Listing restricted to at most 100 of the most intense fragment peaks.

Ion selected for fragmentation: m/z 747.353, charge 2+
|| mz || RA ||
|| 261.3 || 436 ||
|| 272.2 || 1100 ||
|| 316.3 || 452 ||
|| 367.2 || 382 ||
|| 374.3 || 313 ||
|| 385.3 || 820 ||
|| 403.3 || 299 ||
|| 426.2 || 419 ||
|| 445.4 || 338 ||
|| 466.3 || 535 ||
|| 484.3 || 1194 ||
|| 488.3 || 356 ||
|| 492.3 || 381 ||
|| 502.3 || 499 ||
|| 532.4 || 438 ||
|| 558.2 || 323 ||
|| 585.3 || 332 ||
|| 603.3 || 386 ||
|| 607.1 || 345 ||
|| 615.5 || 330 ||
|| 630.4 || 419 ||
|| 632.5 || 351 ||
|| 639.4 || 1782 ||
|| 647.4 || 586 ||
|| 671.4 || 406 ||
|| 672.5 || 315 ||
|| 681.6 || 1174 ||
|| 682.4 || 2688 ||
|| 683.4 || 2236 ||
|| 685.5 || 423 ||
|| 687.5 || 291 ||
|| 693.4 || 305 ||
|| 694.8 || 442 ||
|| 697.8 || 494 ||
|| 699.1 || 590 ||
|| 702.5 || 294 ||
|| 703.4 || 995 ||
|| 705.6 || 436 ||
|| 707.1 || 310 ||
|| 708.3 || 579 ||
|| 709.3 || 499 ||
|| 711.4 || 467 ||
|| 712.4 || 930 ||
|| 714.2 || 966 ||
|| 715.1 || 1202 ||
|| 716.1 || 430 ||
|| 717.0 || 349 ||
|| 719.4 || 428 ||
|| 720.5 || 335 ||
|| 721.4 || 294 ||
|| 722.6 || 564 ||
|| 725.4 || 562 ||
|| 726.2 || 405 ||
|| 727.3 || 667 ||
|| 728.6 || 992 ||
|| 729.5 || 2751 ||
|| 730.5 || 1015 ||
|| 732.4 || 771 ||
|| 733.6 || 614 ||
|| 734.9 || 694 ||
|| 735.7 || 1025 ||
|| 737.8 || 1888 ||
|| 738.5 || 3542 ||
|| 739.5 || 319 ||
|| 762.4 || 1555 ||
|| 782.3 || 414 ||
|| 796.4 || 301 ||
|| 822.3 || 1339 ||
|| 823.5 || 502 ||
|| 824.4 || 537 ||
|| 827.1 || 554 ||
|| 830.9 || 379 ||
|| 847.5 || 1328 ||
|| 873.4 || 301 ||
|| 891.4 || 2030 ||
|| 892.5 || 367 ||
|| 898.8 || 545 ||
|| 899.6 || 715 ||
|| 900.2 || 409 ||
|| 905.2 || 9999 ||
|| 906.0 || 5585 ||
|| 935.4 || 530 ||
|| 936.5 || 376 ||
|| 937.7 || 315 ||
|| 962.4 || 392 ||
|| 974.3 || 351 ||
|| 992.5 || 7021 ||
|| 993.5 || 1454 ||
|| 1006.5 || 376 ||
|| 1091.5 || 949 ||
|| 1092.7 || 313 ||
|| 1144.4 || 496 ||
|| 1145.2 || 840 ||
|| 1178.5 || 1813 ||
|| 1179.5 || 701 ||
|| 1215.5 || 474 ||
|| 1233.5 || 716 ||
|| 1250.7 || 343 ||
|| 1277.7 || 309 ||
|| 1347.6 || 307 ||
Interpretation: SEVSVTEDDSAINK (confidence 0.99)
Modifications: none; Formula: C60H100N16O28; Monoisotopic mass: 1492.6893 Da; Backbone bonds with an ion: 12 of 13; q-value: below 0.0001; Measured neutral mass: 1492.691 Da; Order taken from the database: S1-E2
Marked peaks: 261.3: y2, 374.3: y3, 385.3: b4-H2O, 403.3: b4, 445.4: y4, 484.3: b5-H2O, 502.3: b5, 532.4: y5, 585.3: b6-H2O, 603.3: b6, 639.4: y12^2+, 647.4: y6, 732.4: b7, 738.5: precursor-H2O^2+, 762.4: y7, 847.5: b8, 873.4: y8-H2O, 891.4: y8, 892.5: y8 iso1, 962.4: b9, 992.5: y9, 993.5: y9 iso1, 1091.5: y10, 1092.7: y10 iso1, 1178.5: y11, 1179.5: y11 iso1, 1215.5: b12-H2O, 1233.5: b12, 1277.7: y12, 1347.6: b13

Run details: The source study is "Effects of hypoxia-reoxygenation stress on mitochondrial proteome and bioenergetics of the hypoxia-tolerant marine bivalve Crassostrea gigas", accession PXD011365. Species of origin: Magallana gigas. Sample conditions: material: gill mitochondria; extract: phosphoprotein-enriched mitochondrial proteins. Peptides were generated by digestion with trypsin. Expect fragment mass errors of up to 0.5 m/z.